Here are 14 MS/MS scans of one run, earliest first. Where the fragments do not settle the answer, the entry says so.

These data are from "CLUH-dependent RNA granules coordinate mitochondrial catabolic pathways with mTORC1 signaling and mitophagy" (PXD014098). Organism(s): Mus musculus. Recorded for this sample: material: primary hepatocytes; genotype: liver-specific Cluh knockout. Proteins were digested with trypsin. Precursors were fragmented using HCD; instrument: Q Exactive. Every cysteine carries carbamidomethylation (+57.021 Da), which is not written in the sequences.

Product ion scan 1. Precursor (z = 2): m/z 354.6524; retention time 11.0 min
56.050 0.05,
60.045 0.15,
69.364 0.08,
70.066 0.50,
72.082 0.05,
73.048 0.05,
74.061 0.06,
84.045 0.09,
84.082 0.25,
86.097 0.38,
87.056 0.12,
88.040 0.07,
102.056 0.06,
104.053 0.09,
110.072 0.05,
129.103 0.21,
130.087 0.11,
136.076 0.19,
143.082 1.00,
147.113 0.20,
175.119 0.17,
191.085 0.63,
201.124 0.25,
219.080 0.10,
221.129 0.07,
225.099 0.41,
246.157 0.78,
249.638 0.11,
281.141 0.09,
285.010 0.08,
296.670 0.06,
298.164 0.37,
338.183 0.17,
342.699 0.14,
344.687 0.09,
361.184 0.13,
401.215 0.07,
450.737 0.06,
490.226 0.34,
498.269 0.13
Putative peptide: unassigned

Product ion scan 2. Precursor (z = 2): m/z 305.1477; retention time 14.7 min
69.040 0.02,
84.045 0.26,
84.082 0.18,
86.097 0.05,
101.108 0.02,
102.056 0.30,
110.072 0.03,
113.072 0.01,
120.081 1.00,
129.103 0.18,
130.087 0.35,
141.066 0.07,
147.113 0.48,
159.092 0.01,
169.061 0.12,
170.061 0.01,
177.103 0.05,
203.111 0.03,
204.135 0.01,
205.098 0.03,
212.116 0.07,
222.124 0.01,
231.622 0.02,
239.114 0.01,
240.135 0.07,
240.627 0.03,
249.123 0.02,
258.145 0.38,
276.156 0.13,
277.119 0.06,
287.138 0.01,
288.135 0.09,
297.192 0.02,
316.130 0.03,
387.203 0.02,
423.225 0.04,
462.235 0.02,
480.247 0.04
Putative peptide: no confident match

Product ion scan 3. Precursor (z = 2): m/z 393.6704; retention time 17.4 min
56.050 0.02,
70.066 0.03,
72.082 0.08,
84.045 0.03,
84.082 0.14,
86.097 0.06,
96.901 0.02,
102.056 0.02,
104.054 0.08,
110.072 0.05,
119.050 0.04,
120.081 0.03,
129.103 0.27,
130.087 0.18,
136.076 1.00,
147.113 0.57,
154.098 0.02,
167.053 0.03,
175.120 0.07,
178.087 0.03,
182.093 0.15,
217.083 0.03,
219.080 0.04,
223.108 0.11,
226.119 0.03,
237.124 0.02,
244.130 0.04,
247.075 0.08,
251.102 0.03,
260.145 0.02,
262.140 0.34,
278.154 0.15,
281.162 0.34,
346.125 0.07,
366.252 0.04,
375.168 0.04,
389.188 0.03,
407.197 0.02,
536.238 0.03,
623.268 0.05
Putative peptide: unknown

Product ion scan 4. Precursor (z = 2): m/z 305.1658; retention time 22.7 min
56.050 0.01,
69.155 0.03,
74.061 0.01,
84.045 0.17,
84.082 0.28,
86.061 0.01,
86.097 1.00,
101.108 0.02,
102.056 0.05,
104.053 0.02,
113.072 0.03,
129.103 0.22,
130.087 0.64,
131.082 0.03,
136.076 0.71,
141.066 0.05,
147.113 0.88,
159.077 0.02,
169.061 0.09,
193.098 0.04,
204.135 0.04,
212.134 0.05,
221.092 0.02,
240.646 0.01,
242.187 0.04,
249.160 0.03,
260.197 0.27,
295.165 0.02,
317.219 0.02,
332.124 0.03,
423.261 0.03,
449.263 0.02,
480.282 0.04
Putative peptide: unassigned

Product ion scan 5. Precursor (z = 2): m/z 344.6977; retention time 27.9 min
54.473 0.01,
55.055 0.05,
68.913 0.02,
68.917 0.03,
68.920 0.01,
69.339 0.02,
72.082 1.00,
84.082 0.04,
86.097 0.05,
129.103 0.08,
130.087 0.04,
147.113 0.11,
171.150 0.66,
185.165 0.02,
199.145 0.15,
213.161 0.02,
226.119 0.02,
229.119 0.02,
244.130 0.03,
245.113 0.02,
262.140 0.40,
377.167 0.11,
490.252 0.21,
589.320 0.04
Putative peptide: unassigned

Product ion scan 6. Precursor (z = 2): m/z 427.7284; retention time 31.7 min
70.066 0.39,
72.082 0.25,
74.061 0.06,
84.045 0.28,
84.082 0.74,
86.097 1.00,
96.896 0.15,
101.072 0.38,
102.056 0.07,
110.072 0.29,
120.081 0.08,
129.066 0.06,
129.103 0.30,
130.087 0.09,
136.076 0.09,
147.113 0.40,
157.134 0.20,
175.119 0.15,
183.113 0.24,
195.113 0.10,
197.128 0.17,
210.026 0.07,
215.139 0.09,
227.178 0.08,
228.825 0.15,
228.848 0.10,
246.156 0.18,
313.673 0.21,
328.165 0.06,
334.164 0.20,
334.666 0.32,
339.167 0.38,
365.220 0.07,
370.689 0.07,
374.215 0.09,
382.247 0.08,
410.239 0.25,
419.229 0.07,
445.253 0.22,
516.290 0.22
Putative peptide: unassigned

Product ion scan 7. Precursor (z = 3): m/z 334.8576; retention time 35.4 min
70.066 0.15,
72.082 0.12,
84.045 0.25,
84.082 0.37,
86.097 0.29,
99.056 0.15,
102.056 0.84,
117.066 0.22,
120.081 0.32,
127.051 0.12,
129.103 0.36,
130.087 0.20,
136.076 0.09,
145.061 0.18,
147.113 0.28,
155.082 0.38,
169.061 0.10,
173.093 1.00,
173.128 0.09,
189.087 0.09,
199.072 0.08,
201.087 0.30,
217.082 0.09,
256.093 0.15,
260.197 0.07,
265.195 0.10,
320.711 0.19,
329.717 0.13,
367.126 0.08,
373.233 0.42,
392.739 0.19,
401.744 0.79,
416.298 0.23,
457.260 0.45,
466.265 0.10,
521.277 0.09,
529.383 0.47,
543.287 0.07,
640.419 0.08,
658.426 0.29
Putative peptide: AEEKERLK (confidence 65%); else AEKERLEK (confidence 20%)
Ion assignments under the best match: 173.093: a2, 102.056: E immonium, 401.744: y6++, 457.260: y7-H2O++, 84.082: K-NH3 immonium, 129.103: y1-H2O, 201.087: b2, 86.097: L/I immonium, 147.113: y1, 84.045: E-H2O immonium, 416.298: y3, 130.087: y1-NH3, 392.739: y6-H2O++, 466.265: y7++, 260.197: y2, 543.287: int EKER

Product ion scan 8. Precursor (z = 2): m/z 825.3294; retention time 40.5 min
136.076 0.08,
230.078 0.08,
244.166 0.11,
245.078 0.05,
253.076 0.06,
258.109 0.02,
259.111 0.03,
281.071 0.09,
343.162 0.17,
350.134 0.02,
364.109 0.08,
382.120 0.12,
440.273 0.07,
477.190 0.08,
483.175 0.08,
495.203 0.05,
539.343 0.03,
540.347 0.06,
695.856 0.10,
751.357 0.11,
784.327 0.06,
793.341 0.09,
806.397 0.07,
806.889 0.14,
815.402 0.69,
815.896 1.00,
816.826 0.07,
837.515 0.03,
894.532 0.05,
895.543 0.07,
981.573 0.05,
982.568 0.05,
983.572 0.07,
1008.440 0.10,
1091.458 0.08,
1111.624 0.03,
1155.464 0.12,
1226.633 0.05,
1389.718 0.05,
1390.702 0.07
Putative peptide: no peptide assigned

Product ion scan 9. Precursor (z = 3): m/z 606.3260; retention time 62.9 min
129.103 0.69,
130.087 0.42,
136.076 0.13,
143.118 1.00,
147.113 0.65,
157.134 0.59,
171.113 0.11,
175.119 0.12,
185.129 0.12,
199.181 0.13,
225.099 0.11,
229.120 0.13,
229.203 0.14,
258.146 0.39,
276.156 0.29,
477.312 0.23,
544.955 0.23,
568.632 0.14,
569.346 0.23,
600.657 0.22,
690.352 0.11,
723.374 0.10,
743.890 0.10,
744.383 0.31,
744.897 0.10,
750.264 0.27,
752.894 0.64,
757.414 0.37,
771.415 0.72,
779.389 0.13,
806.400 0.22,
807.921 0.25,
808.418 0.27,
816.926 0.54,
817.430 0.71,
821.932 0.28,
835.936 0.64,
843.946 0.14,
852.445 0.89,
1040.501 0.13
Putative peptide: LAQFIGNRRELNEEK (confidence 85%)
Share of listed intensity explained: 76% | Source protein: Nucleolar protein 56 (Nop56, Q9D6Z1) | Species: Mus musculus | Order taken from the database: F4-E13
Ion assignments: 143.118: int IG-CO, 852.445: y14++, 771.415: b13++, 817.430: y13++ M+1, 129.103: y1-H2O, 147.113: y1, 752.894: y12++, 835.936: b14++, 157.134: a2, 816.926: y13++, 130.087: y1-NH3, 258.146: y2-H2O, 744.383: y12-NH3++, 276.156: y2, 808.418: y13-NH3++, 807.921: y13-H2O++, 544.955: y13+++, 600.657: precursor-NH3+++, 568.632: y14+++, 185.129: b2, 171.113: int IG, 743.890: y12-H2O++

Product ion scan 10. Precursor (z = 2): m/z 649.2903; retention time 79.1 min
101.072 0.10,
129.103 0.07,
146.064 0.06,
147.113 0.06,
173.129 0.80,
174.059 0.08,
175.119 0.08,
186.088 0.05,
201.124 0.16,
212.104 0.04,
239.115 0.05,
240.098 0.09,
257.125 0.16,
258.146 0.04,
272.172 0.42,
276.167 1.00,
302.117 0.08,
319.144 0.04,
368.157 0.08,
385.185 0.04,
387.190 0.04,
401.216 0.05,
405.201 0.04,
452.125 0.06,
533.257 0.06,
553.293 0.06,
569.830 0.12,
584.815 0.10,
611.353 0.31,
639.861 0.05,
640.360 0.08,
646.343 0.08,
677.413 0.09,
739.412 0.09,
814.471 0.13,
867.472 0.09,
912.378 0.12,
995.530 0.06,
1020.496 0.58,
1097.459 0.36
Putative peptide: no reliable match

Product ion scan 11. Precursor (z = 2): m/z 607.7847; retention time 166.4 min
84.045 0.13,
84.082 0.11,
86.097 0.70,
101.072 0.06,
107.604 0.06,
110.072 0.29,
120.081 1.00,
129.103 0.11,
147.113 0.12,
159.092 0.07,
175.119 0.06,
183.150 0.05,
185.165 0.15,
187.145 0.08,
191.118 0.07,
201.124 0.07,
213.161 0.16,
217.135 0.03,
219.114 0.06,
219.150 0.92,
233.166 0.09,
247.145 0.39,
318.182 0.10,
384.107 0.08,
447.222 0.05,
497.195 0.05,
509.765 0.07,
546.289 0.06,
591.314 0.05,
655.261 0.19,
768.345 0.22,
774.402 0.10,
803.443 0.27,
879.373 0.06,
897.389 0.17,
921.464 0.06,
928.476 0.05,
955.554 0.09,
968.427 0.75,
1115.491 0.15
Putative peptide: unidentified

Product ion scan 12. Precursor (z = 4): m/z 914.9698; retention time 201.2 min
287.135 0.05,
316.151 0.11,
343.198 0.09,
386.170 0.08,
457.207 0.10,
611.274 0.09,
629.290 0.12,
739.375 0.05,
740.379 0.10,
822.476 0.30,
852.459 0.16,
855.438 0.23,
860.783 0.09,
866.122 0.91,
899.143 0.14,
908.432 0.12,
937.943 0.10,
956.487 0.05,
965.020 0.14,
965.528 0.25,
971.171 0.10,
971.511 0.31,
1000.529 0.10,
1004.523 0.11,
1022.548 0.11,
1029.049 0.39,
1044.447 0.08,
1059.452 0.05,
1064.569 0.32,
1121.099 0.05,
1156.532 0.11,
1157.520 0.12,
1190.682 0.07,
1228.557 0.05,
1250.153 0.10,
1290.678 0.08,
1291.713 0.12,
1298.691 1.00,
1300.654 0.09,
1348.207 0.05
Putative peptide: SGASTATAVTDVPSGNLAGAGEAGKLEEVMQELRALR (confidence 90%)
Share of listed intensity explained: 66% | Source protein: Coronin-1B (Coro1b, Q9WUM3) | Species: Mus musculus | Order taken from the database: S1-V9, T10-D11, S14-N16, G21-R37
Ion assignments: 1298.691: y25++, 866.122: y25+++, 1029.049: y19++, 1064.569: y20++, 971.511: y28+++ M+1, 965.528: y17++ M+1, 899.143: y26+++, 965.020: y17++, 629.290: b8-H2O, 316.151: int VTD, 1000.529: y18++, 1250.153: y24++, 457.207: b6-H2O, 971.171: y28+++, 343.198: int ATAV, 386.170: b5-H2O, 1121.099: y21++, 1348.207: y26++, 956.487: y17-NH3++

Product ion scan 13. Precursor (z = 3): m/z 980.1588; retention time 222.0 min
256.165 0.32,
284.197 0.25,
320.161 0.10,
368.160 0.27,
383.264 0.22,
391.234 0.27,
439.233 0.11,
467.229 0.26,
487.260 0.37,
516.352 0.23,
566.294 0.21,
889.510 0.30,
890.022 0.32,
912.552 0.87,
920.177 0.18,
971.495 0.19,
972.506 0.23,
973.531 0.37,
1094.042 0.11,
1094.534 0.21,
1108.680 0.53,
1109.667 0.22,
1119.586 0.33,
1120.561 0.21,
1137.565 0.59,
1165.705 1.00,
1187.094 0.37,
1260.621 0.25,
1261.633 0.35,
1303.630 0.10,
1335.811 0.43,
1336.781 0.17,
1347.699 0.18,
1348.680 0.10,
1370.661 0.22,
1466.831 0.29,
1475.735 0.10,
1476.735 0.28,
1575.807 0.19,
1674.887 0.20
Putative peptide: no reliable match

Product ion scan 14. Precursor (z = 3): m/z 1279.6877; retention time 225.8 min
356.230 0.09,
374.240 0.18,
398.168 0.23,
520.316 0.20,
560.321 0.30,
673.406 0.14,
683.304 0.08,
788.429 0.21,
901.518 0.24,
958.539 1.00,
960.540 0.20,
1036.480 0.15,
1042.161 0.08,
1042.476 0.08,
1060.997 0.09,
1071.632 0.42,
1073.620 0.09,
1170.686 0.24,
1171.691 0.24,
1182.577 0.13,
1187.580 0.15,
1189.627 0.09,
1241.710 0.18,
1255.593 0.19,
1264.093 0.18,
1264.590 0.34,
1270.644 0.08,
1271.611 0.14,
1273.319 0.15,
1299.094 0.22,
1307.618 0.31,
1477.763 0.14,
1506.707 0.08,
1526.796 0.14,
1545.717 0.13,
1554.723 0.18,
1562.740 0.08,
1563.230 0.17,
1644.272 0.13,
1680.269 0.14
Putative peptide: no peptide assigned